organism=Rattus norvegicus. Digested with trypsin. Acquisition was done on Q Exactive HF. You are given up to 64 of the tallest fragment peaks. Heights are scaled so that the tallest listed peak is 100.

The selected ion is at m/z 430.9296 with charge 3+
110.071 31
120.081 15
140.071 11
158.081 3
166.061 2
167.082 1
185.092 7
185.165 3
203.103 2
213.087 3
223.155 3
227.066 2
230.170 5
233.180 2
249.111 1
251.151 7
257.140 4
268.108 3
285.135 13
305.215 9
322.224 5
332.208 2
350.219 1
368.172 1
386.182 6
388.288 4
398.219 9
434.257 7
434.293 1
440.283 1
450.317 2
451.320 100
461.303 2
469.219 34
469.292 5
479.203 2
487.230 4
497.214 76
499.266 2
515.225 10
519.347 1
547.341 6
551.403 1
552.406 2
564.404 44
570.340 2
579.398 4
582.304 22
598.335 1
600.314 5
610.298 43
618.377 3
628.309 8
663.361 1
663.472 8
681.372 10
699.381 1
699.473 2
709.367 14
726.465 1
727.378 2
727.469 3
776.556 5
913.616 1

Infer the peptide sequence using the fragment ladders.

Precursor at m/z 430.9296 and 3+, hence neutral mass 1289.767 Da.

Stepping through the y ions from the C-terminus, beginning from water plus a proton (19.018):
y1 451.320: +432.302 = K(+304.21)
y2 564.404: +113.084 = L/I
y3 663.472: +99.068 = V
y4 776.556: +113.084 = L/I
y5 913.616: +137.060 = H
Whole peptide (MH+) minus the last y ion: 377.16 = a stretch of undetermined residues

b ladder, read from the N-terminal end, beginning with a proton (1.007):
b(n) 515.225: +514.218 = a stretch of undetermined residues
b(n) 628.309: +113.084 = L/I
b(n) 727.378: +99.069 = V
MH+ minus water minus the last b ion: 545.39 = possibly K(+304.21) + L/I

Sequence with mass gaps: <377.16>HLVLK[TMTpro]. Mass does not tell L from I, so L stands for either.

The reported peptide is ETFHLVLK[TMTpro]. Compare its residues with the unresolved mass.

377.16: ETF, 377.159 by calculation
The whole peptide comes to 1289.767 Da, against 1289.767 measured.

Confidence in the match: 0.99
What each peak is: imm(H) 110.071 | imm(F) 120.081 | a2 203.103 | b2-H2O 213.087 | internal HL-CO 223.155 | b4-H2O²⁺ 249.111 | internal HL 251.151 | internal FH-CO 257.140 | internal FH 285.135 | cleaved tag 305.215 | internal HLV 350.219 | internal TFH-H2O 368.172 | internal TFH 386.182 | internal FHL 398.219 | y1-NH3 434.293 | y1 451.320 | a4 487.230 | b4-H2O 497.214 | internal TFHL 499.266 | b4 515.225 | y2 564.404 | a5 600.314 | b5-H2O 610.298 | b5 628.309 | y3 663.472 | a6 699.381 | b6-H2O 709.367 | b6 727.378 | y4 776.556 | y5 913.616